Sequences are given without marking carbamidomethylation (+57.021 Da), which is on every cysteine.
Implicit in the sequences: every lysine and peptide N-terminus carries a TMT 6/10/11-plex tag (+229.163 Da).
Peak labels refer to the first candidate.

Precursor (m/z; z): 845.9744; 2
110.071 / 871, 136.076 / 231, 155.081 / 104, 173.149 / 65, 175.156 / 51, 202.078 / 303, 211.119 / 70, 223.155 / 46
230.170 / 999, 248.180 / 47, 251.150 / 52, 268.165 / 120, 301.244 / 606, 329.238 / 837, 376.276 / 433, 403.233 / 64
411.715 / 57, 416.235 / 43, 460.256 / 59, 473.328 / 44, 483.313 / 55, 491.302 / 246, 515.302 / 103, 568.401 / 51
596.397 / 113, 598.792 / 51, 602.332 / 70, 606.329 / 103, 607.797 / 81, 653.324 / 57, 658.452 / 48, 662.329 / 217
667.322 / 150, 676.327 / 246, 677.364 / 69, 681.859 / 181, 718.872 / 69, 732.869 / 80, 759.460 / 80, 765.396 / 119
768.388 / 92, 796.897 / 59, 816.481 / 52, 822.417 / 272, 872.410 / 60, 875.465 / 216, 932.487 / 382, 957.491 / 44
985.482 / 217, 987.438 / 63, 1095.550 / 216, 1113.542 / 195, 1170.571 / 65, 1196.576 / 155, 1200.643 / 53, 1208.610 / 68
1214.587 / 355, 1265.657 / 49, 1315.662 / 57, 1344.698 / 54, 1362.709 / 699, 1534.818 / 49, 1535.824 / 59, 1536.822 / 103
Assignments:
- whole tag, 230.170
- b1, 329.238
- y11, 1362.709
- a1, 301.244
- y1, 376.276
- y7, 932.487
- y2, 491.302
- imm(Y), 136.076
- y6, 875.465
- y8, 1095.550
- y11 2+, 681.859
- internal PGL, 268.165
- b4, 596.397
- internal PG, 155.081
- y3, 606.329
- b5, 759.460
- y4, 677.364
- b11, 1315.662
- b3, 483.313
- y11-H2O, 1344.698
- b10, 1200.643
- b6, 816.481
- a4, 568.401
- y10, 1265.657
Possible sequences:
#1 VPGLYGPTADDK: 0.99
Formula: C71[13C]8H125N15[15N]2O23
Mass error: -0.0 ppm
Intensity explained: 55%
Bond coverage: 10 of 11
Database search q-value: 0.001
Order taken from the database: P7-T8

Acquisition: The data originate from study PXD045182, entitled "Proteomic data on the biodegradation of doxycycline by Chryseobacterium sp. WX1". Sample species: Chryseobacterium sp. P567. Cleavage enzyme: trypsin. Data were collected with HCD fragmentation on Orbitrap Exploris 480.